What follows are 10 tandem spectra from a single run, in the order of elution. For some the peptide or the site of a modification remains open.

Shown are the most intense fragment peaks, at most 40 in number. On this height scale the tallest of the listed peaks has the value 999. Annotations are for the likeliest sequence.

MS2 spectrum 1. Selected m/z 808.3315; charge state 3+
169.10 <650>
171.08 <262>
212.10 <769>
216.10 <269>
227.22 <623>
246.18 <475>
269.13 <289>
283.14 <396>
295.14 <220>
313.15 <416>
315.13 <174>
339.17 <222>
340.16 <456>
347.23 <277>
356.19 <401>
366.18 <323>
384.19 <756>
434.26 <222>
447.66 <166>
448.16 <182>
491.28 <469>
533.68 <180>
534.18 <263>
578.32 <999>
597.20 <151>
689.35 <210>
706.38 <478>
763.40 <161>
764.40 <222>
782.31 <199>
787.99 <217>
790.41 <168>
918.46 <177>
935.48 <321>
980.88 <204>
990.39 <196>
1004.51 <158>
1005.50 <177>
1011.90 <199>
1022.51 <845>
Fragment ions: -
Plausible peptides: no reliable match

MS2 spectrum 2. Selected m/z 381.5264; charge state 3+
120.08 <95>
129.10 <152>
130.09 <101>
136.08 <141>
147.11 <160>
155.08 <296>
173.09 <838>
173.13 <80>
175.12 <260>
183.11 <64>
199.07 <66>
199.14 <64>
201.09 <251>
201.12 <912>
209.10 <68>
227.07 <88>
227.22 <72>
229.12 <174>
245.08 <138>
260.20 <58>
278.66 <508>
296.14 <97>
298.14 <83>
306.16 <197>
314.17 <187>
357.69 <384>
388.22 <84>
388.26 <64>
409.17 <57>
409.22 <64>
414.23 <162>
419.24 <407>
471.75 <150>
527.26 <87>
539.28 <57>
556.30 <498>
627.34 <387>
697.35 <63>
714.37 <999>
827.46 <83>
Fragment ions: 175.12 [y(1)+ +R]; 306.16 [y(2)+ +M]; 714.37 [y(6)+]; 357.69 [y(6)++]; 471.75 [y(8)++ +LD]; 201.09 [b(2)+ +AE]; 314.17 [b(3)+ +L]; 697.35 [y(6)-NH3+]; 527.26 [y(9)-H2O++]; 173.09 [a(2)+]; 296.14 [internal HSA]; 409.22 [internal LHSA]
Plausible peptides:
1) AELDLHSAMR, probability 0.65

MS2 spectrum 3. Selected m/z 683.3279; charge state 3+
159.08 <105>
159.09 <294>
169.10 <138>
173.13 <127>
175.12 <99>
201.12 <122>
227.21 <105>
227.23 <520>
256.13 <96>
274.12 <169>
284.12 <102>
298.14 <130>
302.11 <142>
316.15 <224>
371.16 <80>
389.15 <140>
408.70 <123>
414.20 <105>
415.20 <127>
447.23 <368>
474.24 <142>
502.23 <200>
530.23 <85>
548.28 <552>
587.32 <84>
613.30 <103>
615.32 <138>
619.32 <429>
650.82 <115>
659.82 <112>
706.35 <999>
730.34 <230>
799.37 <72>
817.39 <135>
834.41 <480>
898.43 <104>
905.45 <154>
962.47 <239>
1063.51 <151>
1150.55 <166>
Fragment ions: -
Plausible peptides: no peptide assigned

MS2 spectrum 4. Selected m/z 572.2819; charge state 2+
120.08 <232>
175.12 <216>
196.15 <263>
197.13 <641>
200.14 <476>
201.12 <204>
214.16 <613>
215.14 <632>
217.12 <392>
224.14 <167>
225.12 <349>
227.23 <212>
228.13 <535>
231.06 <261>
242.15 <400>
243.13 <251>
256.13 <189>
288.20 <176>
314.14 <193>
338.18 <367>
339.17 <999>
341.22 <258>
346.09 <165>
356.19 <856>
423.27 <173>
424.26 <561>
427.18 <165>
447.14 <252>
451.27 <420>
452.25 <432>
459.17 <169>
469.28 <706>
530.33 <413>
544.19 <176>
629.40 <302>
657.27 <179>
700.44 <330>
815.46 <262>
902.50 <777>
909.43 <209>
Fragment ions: -
Plausible peptides: no confident match
Part of the spectrum fits: ELSDAVLELR, charge 2, m/z 572.82; its peaks: 175.12 [y(1)+]; 243.13 [b(2)+]; 288.20 [y(2)+]; 530.33 [y(4)+]; 629.40 [y(5)+]; 700.44 [y(6)+]; 815.46 [y(7)+]; 902.50 [y(8)+]

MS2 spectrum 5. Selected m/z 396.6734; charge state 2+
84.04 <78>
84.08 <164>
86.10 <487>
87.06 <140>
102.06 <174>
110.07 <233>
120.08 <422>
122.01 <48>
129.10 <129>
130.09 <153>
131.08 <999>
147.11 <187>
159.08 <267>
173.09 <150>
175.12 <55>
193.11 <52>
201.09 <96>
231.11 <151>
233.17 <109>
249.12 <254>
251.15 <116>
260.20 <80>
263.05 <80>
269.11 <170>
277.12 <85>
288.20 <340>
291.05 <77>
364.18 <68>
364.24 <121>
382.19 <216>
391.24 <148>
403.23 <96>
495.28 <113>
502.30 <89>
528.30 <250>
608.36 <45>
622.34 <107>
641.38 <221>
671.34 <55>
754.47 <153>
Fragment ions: -
Plausible peptides: not identified

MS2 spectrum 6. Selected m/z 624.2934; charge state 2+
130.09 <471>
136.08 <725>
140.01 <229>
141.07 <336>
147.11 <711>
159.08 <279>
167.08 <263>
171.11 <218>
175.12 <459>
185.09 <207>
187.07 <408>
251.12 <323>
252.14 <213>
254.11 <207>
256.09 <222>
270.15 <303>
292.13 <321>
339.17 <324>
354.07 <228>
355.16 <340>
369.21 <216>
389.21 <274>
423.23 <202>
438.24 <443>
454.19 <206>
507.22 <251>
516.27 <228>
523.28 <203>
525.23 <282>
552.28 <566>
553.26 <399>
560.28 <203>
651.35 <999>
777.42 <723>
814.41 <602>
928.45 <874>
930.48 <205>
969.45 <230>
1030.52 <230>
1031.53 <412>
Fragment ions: -
Plausible peptides: unassigned

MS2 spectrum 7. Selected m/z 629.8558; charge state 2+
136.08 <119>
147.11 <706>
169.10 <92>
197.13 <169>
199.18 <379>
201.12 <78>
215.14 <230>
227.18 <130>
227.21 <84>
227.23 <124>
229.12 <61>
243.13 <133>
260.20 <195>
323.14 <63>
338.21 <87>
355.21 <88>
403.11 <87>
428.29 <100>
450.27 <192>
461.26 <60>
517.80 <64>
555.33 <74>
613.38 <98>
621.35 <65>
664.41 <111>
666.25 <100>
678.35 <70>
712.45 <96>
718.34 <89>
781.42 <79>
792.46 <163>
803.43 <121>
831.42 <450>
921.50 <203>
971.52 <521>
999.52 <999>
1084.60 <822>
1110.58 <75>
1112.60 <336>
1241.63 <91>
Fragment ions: -
Plausible peptides: none found

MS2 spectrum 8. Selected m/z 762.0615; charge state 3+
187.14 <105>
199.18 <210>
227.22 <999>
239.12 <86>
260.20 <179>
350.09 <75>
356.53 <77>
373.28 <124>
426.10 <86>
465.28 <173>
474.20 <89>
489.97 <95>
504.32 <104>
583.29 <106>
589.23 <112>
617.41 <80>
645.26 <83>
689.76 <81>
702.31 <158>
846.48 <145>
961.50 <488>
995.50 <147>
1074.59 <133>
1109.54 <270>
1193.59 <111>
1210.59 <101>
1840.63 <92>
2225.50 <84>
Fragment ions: -
Plausible peptides: no confident match
Part of the spectrum fits: IITHPNFNGNTLDNDIMLIK, charge 3, m/z 761.73; its peaks: 260.20 [y(2)+]; 373.28 [y(3)+]; 465.28 [b(4)+]; 504.32 [y(4)+]; 846.48 [y(7)+]; 961.50 [y(8)+]

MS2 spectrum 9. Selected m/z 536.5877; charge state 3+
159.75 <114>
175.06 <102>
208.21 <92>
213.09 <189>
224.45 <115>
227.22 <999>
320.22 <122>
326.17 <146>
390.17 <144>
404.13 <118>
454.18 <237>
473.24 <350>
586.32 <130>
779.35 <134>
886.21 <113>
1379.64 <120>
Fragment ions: 454.18 [y(4)+]; 779.35 [y(7)+ +PDI]; 390.17 [y(7)++]; 213.09 [b(2)+ +DP]; 326.17 [b(3)+ +L]; 473.24 [b(4)+ +F]; 586.32 [b(5)+ +I]
Plausible peptides:
1) DPLFIQDPDIC[+45.9877]GTK, probability 0.90
Source protein: Small ribosomal subunit protein bS18m (mrps18c, A4FVK9)
Protein positions: 120-133
Species: Danio rerio

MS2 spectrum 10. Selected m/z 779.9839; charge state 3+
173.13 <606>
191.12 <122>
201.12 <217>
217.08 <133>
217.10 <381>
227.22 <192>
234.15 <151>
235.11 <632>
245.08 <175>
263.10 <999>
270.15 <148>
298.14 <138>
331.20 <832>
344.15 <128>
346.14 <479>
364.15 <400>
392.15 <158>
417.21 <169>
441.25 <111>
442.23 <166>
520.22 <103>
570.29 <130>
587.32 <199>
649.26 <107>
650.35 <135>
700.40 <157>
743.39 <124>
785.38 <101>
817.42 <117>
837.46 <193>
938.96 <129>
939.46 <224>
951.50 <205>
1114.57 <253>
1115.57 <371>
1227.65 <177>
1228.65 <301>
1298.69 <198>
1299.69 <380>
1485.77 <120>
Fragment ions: -
Plausible peptides: not identified
Part of the spectrum fits: FDTVEDFWALYNHIQQPSK, charge 3, m/z 780.04; its peaks: 234.15 [y(2)+]; 263.10 [b(2)+]; 331.20 [y(3)+]; 364.15 [b(3)+]; 587.32 [y(5)+]; 700.40 [y(6)+]; 837.46 [y(7)+]; 951.50 [y(8)+]; 1114.57 [y(9)+]; 1227.65 [y(10)+]; 1298.69 [y(11)+]

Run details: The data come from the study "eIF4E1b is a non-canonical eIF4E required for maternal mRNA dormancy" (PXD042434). The sample analysed here came from Danio rerio. Digestion enzyme: trypsin. Note that fragmentation was by HCD.